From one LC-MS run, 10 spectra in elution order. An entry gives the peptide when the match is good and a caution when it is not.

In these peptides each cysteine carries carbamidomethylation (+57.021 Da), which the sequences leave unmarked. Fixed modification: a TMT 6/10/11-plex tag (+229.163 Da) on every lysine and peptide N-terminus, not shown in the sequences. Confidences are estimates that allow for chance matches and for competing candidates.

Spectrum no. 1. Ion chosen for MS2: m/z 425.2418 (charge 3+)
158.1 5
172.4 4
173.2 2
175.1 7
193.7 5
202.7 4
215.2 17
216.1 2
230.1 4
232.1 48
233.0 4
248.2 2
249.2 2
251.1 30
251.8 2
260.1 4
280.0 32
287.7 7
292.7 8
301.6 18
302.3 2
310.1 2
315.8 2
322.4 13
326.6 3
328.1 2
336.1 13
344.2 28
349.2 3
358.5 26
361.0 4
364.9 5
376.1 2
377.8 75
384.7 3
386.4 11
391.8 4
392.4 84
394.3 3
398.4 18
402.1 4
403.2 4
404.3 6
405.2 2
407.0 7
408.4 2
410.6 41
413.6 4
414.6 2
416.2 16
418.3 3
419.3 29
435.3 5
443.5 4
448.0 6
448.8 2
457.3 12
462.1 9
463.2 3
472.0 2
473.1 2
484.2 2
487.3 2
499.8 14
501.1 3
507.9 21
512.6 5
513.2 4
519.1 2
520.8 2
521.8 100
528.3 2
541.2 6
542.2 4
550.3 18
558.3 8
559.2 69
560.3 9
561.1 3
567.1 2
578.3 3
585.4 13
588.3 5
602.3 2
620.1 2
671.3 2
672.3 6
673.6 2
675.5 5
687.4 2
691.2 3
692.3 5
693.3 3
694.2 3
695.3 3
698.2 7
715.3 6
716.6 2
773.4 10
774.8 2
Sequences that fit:
1. RDTIPTEGR [confident]
Peak labels: 175.1 [y1] | 215.2 [y2-NH3] | 232.1 [y2] | 251.1 [b2++] | 280.0 [y5++] | 301.6 [b3++] | 344.2 [y3-NH3] | 358.5 [b4++] | 386.4 [b1] | 419.3 [parent-H2O+++] | 457.3 [b6++] | 462.1 [y4] | 463.2 [y4 isotope] | 521.8 [b7++] | 550.3 [b8++] | 559.2 [y5] | 560.3 [y5 isotope] | 585.4 [b3-NH3] | 672.3 [y6] | 715.3 [b4] | 773.4 [y7]

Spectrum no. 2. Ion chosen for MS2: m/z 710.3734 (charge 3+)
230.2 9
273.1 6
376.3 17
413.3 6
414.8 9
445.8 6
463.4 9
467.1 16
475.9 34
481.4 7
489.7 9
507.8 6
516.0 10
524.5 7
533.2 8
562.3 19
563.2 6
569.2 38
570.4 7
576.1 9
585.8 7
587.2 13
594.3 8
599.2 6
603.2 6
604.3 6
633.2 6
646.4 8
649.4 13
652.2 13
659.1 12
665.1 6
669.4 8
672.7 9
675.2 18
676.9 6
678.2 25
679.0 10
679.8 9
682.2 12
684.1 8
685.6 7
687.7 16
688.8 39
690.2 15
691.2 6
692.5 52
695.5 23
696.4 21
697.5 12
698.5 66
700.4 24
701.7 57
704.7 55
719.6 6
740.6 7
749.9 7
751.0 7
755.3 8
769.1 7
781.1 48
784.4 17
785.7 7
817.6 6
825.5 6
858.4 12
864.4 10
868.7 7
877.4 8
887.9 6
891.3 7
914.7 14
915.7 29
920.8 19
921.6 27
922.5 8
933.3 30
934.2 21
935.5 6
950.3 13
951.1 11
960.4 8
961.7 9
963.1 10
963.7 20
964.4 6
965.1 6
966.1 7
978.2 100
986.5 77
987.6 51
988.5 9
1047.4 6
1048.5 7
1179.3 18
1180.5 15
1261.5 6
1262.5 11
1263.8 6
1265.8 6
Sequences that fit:
1. ANFSTNNSNPGARPPSLR [confident]
Peak labels: 273.1 [a1] | 475.9 [y9++] | 562.3 [b3] | 563.2 [b3 isotope] | 569.2 [y5] | 570.4 [y5 isotope] | 576.1 [y11++] | 633.2 [y12++] | 649.4 [b4] | 690.2 [y13++] | 704.7 [parent-H2O+++] | 781.1 [b13++] | 784.4 [y15++] | 864.4 [b6] | 914.7 [y17++] | 921.6 [b16++] | 950.3 [y9 or a7] | 960.4 [b7-H2O] | 978.2 [b7 or b17++] | 1048.5 [b8-NH3] | 1179.3 [b9] | 1180.5 [b9 isotope]

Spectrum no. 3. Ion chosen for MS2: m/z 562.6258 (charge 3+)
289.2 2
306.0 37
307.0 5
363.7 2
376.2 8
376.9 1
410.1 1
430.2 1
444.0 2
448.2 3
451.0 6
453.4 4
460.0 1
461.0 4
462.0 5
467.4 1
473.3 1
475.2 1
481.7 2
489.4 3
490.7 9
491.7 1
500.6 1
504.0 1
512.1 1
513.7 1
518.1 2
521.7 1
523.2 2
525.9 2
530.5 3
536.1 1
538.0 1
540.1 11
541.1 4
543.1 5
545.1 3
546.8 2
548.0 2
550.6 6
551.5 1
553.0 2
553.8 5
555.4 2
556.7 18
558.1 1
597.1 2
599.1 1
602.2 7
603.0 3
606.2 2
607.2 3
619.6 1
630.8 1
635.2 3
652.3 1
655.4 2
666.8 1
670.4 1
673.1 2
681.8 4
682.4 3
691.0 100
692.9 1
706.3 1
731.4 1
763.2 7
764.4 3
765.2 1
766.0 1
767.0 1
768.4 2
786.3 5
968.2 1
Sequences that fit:
1. TVATPSHGVWDMR [fairly confident]
Peak labels: 306.0 [y2] | 490.7 [b8++] | 540.1 [b9++] | 556.7 [parent-H2O+++] | 602.2 [b4] | 603.0 [b4 isotope] | 607.2 [y4] | 691.0 [b11++] | 763.2 [y6] | 764.4 [y6 isotope] | 786.3 [b6]

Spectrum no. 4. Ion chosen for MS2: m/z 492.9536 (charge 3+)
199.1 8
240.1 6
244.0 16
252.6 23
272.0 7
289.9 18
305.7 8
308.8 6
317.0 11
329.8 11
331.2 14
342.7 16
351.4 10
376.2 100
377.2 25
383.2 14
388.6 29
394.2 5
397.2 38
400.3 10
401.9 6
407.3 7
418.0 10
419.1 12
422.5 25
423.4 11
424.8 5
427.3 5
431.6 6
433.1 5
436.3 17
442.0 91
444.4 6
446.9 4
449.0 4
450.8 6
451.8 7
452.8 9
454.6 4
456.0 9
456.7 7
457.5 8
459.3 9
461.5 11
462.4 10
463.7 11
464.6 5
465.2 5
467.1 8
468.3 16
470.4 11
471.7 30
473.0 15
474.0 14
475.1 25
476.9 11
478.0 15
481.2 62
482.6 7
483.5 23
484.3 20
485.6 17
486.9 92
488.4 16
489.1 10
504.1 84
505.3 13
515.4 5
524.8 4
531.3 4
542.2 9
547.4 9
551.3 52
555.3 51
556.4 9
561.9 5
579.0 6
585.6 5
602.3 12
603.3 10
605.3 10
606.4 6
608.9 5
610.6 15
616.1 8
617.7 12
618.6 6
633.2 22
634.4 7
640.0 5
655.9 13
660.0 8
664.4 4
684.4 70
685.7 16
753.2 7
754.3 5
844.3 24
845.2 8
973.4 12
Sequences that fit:
1. LVIECEQK [fairly confident]
Peak labels: 342.7 [b4++] | 376.2 [y1] | 377.2 [y1 isotope] | 397.2 [y4++] | 422.5 [b5++] | 442.0 [b2] | 461.5 [y5++] | 504.1 [y2] | 551.3 [b7++] | 555.3 [b3] | 556.4 [b3 isotope] | 633.2 [y3] | 684.4 [b4] | 844.3 [b5] | 845.2 [b5 isotope] | 973.4 [b6]

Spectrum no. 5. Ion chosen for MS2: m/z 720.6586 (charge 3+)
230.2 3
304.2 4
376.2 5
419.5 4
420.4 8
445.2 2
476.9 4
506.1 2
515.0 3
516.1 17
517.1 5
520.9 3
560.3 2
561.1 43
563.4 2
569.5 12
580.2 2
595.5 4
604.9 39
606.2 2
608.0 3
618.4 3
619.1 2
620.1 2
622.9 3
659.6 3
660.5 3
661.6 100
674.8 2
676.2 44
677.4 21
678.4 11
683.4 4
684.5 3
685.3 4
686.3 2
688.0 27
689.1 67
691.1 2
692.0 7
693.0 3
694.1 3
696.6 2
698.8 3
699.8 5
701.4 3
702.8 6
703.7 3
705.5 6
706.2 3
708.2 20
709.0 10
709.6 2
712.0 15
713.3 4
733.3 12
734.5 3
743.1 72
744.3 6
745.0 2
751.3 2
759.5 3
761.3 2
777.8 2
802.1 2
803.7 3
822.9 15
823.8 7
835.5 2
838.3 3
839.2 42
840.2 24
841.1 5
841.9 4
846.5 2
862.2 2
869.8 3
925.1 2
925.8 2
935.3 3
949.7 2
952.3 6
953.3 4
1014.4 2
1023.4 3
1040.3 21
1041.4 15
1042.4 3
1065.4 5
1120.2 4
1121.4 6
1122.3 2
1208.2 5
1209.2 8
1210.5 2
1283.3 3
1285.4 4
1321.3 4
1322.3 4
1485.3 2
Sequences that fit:
1. GDIYCSDPALYCPDER [confident]
Peak labels: 304.2 [y2] | 516.1 [y4] | 517.1 [y4 isotope] | 561.1 [y9++] | 569.5 [b8++] | 604.9 [b9++] | 618.4 [y10++] | 661.6 [y11++ or b10++] | 676.2 [y5] | 677.4 [y5 isotope] | 743.1 [b11++] | 822.9 [b12++] | 838.3 [b5] | 839.2 [y6] | 840.2 [y6 isotope] | 952.3 [y7] | 953.3 [y7 isotope] | 1023.4 [y8] | 1040.3 [b7] | 1041.4 [b7 isotope] | 1322.3 [y11]

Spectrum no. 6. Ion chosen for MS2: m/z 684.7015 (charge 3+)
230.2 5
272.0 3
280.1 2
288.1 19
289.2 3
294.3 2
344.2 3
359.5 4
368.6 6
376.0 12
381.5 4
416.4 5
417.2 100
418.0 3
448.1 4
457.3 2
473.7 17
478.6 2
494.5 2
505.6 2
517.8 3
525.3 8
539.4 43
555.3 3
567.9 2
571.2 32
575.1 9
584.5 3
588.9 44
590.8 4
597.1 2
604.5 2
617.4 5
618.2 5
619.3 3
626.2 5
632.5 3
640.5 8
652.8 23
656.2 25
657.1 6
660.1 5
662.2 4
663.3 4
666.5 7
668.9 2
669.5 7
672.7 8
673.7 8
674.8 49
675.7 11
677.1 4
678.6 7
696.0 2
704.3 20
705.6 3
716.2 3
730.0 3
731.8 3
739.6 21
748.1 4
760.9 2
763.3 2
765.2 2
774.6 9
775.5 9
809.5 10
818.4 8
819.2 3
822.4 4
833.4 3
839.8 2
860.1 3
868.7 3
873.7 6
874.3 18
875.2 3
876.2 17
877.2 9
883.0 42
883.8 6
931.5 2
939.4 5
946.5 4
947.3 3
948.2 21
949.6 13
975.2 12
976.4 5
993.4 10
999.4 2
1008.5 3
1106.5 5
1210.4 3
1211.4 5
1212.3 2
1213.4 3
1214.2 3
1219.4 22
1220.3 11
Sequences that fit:
1. KMDLMVGDEASELR [confident]
Peak labels: 288.1 [y2] | 417.2 [y3] | 473.7 [b4++] | 539.4 [b5++] | 575.1 [y5] | 588.9 [b6++] | 674.8 [b8++] | 704.3 [y6] | 739.6 [b9++] | 774.6 [b10++] | 809.5 [b11-H2O++] | 818.4 [b11++] | 833.4 [b3] | 874.3 [b12-NH3++ or b12-H2O++] | 876.2 [y8] | 877.2 [y8 isotope] | 883.0 [b12++] | 946.5 [b4] | 975.2 [y9] | 976.4 [y9 isotope] | 1219.4 [y11] | 1220.3 [y11 isotope]

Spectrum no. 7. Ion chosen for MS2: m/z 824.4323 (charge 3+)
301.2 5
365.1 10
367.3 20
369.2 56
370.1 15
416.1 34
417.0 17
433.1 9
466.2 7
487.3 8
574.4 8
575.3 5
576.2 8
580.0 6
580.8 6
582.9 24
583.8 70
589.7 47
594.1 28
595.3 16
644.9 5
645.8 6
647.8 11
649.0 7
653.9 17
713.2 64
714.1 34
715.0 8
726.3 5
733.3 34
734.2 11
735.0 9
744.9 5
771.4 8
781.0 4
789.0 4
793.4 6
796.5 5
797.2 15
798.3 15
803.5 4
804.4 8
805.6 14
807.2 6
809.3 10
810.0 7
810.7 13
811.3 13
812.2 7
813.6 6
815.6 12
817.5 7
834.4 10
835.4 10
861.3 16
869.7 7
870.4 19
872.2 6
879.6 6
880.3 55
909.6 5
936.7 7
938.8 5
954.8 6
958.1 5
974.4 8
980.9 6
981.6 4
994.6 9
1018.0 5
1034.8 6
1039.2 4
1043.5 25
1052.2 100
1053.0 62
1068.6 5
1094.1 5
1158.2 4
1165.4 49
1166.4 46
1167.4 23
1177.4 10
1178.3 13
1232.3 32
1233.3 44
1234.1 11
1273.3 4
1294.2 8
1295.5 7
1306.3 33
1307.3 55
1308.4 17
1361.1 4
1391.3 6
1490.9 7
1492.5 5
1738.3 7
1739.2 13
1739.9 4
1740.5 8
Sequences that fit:
1. QEPEPGPNVEPSFTPPAVPPR [confident]
Peak labels: 367.3 [y7++] | 369.2 [y3] | 370.1 [y3 isotope] | 487.3 [b2] | 582.9 [y11++] | 647.8 [y12++] | 653.9 [b10++] | 713.2 [b4] | 714.1 [b4 isotope] | 733.3 [y7] | 734.2 [y7 isotope] | 834.4 [y8] | 869.7 [b14++] | 880.3 [y17++] | 1052.2 [b18++] | 1068.6 [y10] | 1165.4 [y11] | 1177.4 [b9] | 1306.3 [b10]

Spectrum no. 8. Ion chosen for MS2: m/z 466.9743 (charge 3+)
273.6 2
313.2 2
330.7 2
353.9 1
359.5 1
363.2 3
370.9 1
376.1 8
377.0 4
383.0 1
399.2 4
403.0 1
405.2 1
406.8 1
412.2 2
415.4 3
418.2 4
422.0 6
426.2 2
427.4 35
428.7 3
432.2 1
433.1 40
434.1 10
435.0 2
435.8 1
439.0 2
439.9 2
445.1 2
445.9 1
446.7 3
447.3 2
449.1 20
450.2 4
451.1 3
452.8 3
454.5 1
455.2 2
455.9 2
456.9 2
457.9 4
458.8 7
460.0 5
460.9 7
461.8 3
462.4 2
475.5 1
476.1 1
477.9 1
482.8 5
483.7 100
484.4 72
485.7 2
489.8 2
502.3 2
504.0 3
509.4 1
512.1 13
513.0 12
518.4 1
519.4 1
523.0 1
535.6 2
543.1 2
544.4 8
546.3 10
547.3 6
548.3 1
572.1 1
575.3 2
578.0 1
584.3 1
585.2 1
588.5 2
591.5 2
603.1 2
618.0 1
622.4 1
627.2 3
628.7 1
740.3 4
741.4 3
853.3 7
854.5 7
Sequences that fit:
1. NSPVLLLGK [leaning]
Peak labels: 376.1 [y1] | 427.4 [b6++] | 433.1 [y2] | 434.1 [y2 isotope] | 483.7 [b7++] | 512.1 [b8++] | 546.3 [y3] | 627.2 [b4] | 740.3 [b5] | 853.3 [b6] | 854.5 [y6-NH3]

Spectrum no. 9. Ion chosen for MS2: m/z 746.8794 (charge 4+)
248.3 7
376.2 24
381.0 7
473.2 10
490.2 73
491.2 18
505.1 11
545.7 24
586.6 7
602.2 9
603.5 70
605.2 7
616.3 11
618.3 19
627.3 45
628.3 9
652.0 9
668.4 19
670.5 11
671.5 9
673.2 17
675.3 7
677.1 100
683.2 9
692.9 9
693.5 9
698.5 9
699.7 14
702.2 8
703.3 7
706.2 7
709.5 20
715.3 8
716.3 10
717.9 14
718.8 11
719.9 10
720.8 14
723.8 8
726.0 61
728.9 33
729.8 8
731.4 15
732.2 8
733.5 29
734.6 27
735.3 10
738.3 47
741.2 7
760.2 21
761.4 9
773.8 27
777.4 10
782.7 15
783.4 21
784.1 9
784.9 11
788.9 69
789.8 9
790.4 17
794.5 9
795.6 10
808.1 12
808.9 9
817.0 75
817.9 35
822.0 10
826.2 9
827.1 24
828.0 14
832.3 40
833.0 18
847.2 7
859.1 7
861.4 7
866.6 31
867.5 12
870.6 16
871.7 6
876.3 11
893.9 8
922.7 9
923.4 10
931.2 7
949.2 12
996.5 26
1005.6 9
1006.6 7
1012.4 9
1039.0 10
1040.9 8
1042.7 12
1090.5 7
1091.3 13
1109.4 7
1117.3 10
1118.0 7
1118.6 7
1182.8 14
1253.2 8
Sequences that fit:
1. EGSVASTNDYVSQNYSYSSILNK [confident]
Peak labels: 376.2 [y1] | 473.2 [y2-NH3] | 490.2 [y2] | 491.2 [y2 isotope] | 602.2 [b4] | 603.5 [y3] | 627.3 [b10++] | 673.2 [b5] | 677.1 [b11++] | 716.3 [y4] | 760.2 [b6] | 817.0 [y12++] | 832.3 [b14-H2O++] | 861.4 [b7] | 866.6 [y13++] | 1005.6 [y15++] | 1090.5 [b9]

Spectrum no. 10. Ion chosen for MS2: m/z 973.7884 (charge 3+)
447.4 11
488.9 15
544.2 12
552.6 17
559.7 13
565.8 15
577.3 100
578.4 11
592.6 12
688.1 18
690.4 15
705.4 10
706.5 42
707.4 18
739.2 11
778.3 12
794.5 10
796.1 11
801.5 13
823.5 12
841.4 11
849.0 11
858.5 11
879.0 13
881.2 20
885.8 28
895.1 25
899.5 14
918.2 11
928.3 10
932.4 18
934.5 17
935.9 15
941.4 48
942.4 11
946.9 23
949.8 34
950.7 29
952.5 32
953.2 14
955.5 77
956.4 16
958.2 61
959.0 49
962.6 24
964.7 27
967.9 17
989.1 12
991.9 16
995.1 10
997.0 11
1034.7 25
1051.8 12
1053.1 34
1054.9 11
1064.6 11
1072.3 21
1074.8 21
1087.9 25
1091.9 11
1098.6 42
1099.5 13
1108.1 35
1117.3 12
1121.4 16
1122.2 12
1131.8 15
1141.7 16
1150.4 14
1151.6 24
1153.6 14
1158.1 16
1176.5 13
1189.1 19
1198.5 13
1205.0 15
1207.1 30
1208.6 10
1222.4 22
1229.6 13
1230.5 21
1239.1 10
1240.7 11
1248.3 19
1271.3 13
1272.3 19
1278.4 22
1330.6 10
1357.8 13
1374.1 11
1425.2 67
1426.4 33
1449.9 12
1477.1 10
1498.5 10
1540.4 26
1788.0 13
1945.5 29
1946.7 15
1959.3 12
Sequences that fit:
1. FYFNGEYAGFDEM[Oxidation]QPTAESGGK [fairly confident]
Peak labels: 577.3 [y4] | 578.4 [y4 isotope] | 690.4 [y11++] | 706.5 [y5] | 707.4 [y5 isotope] | 858.5 [b5] | 885.8 [y15++] | 967.9 [parent-H2O+++] | 1098.6 [b17-H2O++] | 1117.3 [y19++] | 1150.4 [b7] | 1272.3 [b21++ or y21++] | 1278.4 [b9] | 1540.4 [b11]

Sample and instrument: Species in the dataset: Homo sapiens and Mus musculus. Conditions of this sample: material: hippocampus; tmt channels: Ubqln2 knockout and wild type littermates mixed; method: TMT10-plex SPS-MS3, Orbitrap Fusion; fraction: 7. Proteolysis: trypsin. Fragmented by CID. Fragment m/z values are accurate only to about 0.5.